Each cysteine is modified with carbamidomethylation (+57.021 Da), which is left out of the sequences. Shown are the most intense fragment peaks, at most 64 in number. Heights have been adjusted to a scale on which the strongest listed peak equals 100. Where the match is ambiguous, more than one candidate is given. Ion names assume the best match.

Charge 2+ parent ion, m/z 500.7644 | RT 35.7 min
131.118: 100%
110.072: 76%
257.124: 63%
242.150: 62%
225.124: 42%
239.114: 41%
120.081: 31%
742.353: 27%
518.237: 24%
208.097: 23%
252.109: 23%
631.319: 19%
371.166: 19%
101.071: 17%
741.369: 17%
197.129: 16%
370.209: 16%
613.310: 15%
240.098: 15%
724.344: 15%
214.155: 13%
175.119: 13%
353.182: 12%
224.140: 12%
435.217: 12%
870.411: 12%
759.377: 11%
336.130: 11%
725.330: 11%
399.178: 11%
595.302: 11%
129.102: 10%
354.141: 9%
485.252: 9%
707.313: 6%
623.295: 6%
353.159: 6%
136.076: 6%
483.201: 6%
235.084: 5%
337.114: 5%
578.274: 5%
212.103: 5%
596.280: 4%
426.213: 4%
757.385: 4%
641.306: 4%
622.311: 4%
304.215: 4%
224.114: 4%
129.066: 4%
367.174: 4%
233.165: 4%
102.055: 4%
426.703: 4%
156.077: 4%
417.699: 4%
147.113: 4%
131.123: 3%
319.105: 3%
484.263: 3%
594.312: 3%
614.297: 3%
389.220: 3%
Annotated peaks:
- Imm-Q, 101.071
- y1-H2O, 102.055
- Imm-H, 110.072
- Imm-F, 120.081
- a2, 214.155
- int(NH-CO), 224.114
- b2-H2O, 224.140
- b2-NH3, 225.124
- y2-H2O, 239.114
- b2, 242.150
- int(NH), 252.109
- y2, 257.124
- y3-H2O, 353.159
- b3-NH3, 353.182
- y3-NH3, 354.141
- b3, 370.209
- y3, 371.166
- int(QLF), 389.220
- int(FNH), 399.178
- y7-H2O++, 435.217
- y4, 518.237
- y5-H2O, 613.310
- y5-NH3, 614.297
- y5, 631.319
- y6-H2O, 741.369
- y6-NH3, 742.353
- y6, 759.377
- y7-NH3, 870.411
Putative peptide: LQQLFNHT (very strong)
Mods: none | Theoretical neutral mass: 999.5138 Da | Error: +0.5 ppm | Share of listed intensity explained: 64% | Cleavages seen: 5 of 7 | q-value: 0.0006 | Measured neutral mass: 999.514 Da | Termini: one end was not made by the enzyme

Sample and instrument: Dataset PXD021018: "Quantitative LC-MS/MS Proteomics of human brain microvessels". The biological material was derived from Homo sapiens. Sample details: material: brain microvessels; extract: tryptic peptides (FASP). For digestion, trypsin was used. Spectra were recorded on Q Exactive HF using HCD fragmentation.